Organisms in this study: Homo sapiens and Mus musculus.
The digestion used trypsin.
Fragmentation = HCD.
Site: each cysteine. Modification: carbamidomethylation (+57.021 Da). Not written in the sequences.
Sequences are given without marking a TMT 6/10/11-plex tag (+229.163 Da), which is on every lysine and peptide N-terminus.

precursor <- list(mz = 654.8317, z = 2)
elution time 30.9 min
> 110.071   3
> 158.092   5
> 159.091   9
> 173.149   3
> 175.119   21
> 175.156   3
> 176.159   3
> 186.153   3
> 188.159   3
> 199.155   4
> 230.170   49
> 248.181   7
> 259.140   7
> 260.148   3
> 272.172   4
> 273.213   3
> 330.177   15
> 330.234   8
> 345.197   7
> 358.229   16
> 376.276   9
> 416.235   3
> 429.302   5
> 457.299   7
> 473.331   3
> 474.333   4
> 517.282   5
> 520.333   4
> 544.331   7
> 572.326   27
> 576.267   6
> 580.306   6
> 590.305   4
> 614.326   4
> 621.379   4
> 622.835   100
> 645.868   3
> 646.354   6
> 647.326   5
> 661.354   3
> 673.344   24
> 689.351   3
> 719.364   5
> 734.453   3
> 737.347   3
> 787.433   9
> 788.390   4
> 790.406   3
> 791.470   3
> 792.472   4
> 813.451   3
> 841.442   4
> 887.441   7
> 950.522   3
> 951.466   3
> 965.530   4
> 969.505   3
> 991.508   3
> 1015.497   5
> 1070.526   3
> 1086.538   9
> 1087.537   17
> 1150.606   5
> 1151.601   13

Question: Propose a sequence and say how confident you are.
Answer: QVDM[Oxidation]WQTR
Conf.: very strong, 99%

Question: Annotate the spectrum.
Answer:
mz,ion
622.835,p-CH4SO²⁺
230.170,intact tag
572.326,b_3
673.344,y_5-CH4SO
175.119,y_1
358.229,b_1
159.091,immonium W
330.234,a_1
457.299,b_2
544.331,a_3
887.441,b_5-H2O
259.140,y_2-NH3
429.302,a_2
158.092,y_1-NH3
719.364,b_4
1015.497,b_6-H2O
841.442,b_5-CH4SO
590.305,y_4
969.505,b_6-CH4SO
737.347,y_5
Probable second peptide in the scan: DACLTGSK, 2+, precursor 655.36. Ions: y_1 376.276, b_2 416.235, y_3 520.333, b_3 576.267, y_4 621.379, b_4 689.351, y_7 965.530